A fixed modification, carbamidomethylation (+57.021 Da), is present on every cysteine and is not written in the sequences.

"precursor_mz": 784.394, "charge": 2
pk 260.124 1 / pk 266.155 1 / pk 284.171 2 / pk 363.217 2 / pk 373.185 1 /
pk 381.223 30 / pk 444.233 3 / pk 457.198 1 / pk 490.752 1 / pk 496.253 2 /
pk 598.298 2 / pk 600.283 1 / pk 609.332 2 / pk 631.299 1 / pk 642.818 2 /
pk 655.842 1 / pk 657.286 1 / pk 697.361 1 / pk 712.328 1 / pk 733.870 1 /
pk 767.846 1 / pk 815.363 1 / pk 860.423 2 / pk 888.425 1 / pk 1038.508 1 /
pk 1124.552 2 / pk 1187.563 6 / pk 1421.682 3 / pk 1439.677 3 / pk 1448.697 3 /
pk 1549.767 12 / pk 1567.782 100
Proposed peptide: TGTIASGHYAIDPHK 99%
Modifications: none; Monoisotopic mass: 1566.7791 Da; Explained intensity: 82%; Cleavages seen: 11 of 14; From protein: starch synthase (Amuc_1869, B2UN72); Protein's organism: Akkermansia muciniphila; Specificity: one end was not made by the enzyme
Annotation:
parent 1567.78
y3 381.22
b12 1187.56
b14 1421.68
y2 284.17
y3-H2O 363.22
b13²⁺ 642.82
y11²⁺ 598.30
y10 1124.55
y5 609.33
a9 860.42
y4 496.25
y14²⁺ 733.87
y8²⁺ 490.75
b3 260.12
b9 888.43

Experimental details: Biological source: Akkermansia muciniphila ATCC BAA-835. Sample details: strain: ATCC BAA-835; treatment: monoculture; medium: BHI base medium; material: cell pellet; time: 24 h. Proteins were digested with trypsin. Source instrument: timsTOF Pro.